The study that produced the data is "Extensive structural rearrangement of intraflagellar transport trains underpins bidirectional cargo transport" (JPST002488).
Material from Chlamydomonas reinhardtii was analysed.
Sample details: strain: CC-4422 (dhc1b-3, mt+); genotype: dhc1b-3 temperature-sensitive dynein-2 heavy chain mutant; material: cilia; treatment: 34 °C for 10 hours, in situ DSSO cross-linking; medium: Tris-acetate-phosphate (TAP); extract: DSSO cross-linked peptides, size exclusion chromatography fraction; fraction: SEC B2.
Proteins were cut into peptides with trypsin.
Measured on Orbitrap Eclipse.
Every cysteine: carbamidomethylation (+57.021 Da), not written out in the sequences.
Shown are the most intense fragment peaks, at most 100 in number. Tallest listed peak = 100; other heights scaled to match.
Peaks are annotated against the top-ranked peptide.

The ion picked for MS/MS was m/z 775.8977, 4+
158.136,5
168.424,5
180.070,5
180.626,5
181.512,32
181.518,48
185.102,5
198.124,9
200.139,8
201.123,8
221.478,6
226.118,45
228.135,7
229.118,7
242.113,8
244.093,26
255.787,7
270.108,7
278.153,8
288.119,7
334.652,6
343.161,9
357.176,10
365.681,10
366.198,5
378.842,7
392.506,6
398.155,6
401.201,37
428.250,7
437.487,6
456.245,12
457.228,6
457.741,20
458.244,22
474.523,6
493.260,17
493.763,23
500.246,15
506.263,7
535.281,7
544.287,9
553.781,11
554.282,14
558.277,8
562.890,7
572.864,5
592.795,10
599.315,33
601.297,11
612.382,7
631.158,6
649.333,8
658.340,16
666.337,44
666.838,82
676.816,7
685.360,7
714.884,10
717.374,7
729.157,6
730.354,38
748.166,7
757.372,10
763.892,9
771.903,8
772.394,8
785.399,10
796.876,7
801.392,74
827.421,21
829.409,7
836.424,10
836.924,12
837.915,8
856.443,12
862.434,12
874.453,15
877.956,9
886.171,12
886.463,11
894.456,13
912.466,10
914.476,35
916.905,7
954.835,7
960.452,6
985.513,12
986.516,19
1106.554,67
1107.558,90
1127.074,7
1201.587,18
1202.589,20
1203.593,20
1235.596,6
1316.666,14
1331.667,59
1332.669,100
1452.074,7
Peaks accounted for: {"242.113": "b4-NH3²⁺", "270.108": "int. ATD-H2O", "278.153": "y2", "288.119": "int. ATD", "343.161": "int. DQV", "357.176": "int. LDQ", "365.681": "b6²⁺", "401.201": "b7²⁺", "456.245": "int. LDQV", "457.228": "int. DLLD", "457.741": "b8²⁺", "458.244": "b8²⁺ 13C", "493.260": "b9²⁺", "500.246": "b4", "506.263": "y4", "553.781": "y9²⁺", "554.282": "y9²⁺ 13C", "599.315": "b5", "601.297": "b11²⁺", "666.337": "y11²⁺", "730.354": "b6", "801.392": "b7", "862.434": "y7", "914.476": "b8", "985.513": "b9", "1106.554": "y9", "1107.558": "y9 13C", "1201.587": "b11", "1202.589": "b11 13C", "1203.593": "b11 13C2", "1331.667": "y11"}
Best candidate: REDVVMAIATDLLDQVPQPFNLEEVMK
Est. probability: 99%
Modified residues: none; Molecular formula: C136H222N34O44S2; Calculated monoisotopic mass: 3099.5621 Da; Intensity explained: 46%; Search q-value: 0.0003; Protein match: Dynein-1-beta heavy chain, flagellar inner arm I1 complex (DHC10, Q9MBF8); Neutral mass: 3099.562 Da; Residues whose order the peaks leave open: R1-V4, T10-D11, L12-V16, P17-Q18, P19-F20, N21-E23, E24-V25, M26-K27